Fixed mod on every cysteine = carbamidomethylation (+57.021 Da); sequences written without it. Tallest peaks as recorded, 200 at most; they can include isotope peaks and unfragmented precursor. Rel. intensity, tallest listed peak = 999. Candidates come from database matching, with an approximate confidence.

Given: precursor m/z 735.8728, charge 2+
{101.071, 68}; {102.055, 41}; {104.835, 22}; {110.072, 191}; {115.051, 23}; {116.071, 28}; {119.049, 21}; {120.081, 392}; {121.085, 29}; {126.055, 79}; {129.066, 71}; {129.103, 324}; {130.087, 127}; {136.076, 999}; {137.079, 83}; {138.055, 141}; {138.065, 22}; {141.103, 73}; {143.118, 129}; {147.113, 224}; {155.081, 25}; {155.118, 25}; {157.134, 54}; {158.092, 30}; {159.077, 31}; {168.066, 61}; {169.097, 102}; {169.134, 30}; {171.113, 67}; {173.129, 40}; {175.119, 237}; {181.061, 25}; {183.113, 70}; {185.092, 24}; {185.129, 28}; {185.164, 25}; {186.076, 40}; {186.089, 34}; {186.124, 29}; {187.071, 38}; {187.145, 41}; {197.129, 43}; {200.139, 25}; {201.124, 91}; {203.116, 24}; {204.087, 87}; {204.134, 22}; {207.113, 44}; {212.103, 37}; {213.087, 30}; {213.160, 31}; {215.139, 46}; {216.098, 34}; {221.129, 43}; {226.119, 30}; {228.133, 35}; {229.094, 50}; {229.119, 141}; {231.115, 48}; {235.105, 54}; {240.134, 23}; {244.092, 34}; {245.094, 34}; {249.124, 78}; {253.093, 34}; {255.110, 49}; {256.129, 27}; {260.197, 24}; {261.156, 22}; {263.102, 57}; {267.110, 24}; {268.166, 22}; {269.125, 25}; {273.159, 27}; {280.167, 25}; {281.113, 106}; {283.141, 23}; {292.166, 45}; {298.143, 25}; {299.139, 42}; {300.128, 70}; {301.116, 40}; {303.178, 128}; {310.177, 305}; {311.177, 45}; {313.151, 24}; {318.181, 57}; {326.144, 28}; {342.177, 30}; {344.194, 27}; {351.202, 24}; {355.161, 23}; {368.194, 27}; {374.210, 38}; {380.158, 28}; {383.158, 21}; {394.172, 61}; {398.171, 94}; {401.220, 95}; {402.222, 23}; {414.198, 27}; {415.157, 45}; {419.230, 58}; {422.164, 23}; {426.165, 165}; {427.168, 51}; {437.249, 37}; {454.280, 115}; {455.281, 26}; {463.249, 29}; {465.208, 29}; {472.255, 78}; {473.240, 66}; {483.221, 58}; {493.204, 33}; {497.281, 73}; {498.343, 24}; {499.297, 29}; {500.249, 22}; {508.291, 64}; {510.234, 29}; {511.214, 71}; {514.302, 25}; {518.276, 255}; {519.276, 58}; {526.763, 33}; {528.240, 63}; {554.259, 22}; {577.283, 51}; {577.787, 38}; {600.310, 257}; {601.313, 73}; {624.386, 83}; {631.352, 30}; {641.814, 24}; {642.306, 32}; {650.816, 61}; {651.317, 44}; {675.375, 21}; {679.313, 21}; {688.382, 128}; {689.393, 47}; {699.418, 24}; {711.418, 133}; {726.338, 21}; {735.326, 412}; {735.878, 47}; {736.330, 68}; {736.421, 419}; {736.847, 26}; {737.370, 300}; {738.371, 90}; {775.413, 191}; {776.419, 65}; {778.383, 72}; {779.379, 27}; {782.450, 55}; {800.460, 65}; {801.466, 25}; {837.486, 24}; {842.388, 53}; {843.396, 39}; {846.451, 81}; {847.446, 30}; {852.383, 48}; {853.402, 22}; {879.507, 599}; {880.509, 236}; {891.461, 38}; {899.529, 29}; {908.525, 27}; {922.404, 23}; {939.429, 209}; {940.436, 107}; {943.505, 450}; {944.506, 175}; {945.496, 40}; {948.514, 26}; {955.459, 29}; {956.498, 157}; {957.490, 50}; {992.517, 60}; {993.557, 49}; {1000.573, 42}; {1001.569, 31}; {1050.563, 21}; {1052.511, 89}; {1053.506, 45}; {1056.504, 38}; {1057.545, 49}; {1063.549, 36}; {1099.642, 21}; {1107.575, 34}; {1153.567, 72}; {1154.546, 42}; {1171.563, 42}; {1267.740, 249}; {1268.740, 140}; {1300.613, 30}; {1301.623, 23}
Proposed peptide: LDAGGNPASGLPM(ox)VR - more likely than not, 75%; alternatively other - less likely, 25%
Fragment annotation:
mz,ion
158.09,y1-NH3
175.12,y1
201.12,a2
229.12,b2
414.20,b5
454.28,y4-CH4SO
455.28,y4-CH4SO M+1
463.25,y9-H2O++
472.26,y9++
500.25,a6
510.23,b6-H2O
511.21,b6-NH3
518.28,y4
519.28,y4 M+1
528.24,b6
624.39,y6-CH4SO
688.38,y6
711.42,y7-CH4SO
735.88,parent++
775.41,y7
776.42,y7 M+1
782.45,y8-CH4SO
846.45,y8
879.51,y9-CH4SO
880.51,y9-CH4SO M+1
943.51,y9
944.51,y9 M+1
1050.56,y11-CH4SO
1057.55,y10

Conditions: The sample material stems from Homo sapiens. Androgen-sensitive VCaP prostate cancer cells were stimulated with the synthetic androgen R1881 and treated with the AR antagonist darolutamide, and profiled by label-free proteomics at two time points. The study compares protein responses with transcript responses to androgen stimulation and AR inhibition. Conditions of this sample: strain: VCaP; material: prostate cancer cell line. Protein cleavage by trypsin. Fragmentation by HCD; spectra measured on Q Exactive Plus.